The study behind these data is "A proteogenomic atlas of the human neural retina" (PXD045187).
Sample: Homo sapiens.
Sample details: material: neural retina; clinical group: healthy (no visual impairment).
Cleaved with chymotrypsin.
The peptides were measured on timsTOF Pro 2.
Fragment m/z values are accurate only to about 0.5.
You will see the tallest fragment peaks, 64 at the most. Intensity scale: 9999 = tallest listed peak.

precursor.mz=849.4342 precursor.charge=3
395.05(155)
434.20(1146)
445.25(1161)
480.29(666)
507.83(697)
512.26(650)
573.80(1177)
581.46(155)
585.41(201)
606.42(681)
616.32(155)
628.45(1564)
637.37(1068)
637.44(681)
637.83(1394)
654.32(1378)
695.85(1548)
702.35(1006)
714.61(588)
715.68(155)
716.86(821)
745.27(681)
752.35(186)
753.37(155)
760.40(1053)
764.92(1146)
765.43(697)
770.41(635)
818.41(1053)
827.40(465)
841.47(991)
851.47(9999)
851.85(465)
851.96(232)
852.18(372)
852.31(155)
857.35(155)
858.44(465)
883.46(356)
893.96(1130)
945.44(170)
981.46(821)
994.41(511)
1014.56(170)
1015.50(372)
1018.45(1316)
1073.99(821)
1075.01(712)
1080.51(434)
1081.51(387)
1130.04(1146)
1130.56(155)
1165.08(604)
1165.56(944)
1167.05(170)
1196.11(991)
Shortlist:
* TGIKGKEGSALTEGAKEEGGEEVAKA	99%
Modifications: none
Formula: C106H180N30O42
Mass error: -2.5 ppm
Matched intensity: 30%
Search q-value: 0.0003
From protein: Band 4.1-like protein 3 (EPB41L3, Q9Y2J2)
Organism: Homo sapiens
Precursor neutral mass: 2545.281 Da
Peptide ends: one end was not made by the enzyme
Fragment annotation: {"y13++": 637.83, "y10": 1018.45, "y11++": 573.80, "y9++": 445.25, "b16++": 764.92, "b18++": 893.96, "y8": 760.40, "y14++": 702.35, "b9-NH3": 841.47, "b24++": 1165.56, "y20++": 981.46, "y22++": 1073.99, "b9": 858.44, "b21++": 1015.50, "b6": 585.41}